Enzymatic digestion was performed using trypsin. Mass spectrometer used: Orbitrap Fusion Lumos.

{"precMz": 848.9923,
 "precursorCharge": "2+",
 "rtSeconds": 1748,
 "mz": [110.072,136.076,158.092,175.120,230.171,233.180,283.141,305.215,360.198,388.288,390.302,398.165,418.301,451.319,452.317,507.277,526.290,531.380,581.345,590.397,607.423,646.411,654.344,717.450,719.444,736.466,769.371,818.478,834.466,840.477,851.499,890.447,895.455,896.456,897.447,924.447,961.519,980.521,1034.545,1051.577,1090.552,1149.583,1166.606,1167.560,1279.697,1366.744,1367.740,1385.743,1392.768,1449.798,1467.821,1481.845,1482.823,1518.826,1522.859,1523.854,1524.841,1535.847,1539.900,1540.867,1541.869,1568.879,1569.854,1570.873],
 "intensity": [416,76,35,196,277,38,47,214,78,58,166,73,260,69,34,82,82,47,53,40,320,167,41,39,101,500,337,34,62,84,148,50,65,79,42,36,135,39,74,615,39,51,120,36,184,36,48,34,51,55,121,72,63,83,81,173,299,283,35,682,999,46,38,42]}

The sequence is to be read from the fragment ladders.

The precursor sits at m/z 848.9923 with charge 2+, so the neutral mass is 1695.970 Da.

With water plus a proton (19.018) as the starting point, the y ladder from the C-terminus reads:
y1 175.120: +156.102 = R
y2 607.423: +432.303 = K(+304.21)
y3 736.466: +129.043 = E
y4 851.499: +115.033 = D
y6 1051.577: +200.078 = a gap, perhaps A + E
y7 1166.606: +115.029 = D
y8 1279.697: +113.091 = L/I
Whole peptide (MH+) minus the last y ion: 417.28 = L/I with the terminal +304.21

b series from the N-terminal end, starting value H+ (1.007):
b1 418.301: +417.294 = L/I with the terminal +304.21
b2 531.380: +113.079 = L/I
b3 646.411: +115.031 = D
b4 717.450: +71.039 = A
b6 961.519: +244.069 = a gap, perhaps D + E, or M(+15.99) + P
b7 1090.552: +129.033 = E
b8 1522.859: +432.307 = K(+304.21)
MH+ less water exceeds the last b ion by 156.11, corresponding to R

Between the cleavages of b 717.450 and y 851.499, by the precursor mass: 129.04 = E

The peptide assignment is [TMTpro]-LIDAEDEK[TMTpro]R, for which the calculated mass is 1695.965 Da. These steps cannot tell L from I.

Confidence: firm
Annotated peaks: 158.092 is y1-NH3 | 175.120 is y1 | 305.215 is intact tag | 390.302 is a1 | 418.301 is b1 | 526.290 is y6++ | 531.380 is b2 | 590.397 is y2-NH3 | 607.423 is y2 | 646.411 is b3 | 717.450 is b4 | 719.444 is y3-NH3 | 736.466 is y3 | 834.466 is y4-NH3 | 840.477 is parent-NH3++ | 851.499 is y4 | 961.519 is b6 | 980.521 is y5 | 1034.545 is y6-NH3 | 1051.577 is y6 | 1090.552 is b7 | 1149.583 is y7-NH3 | 1166.606 is y7 | 1279.697 is y8 | 1522.859 is b8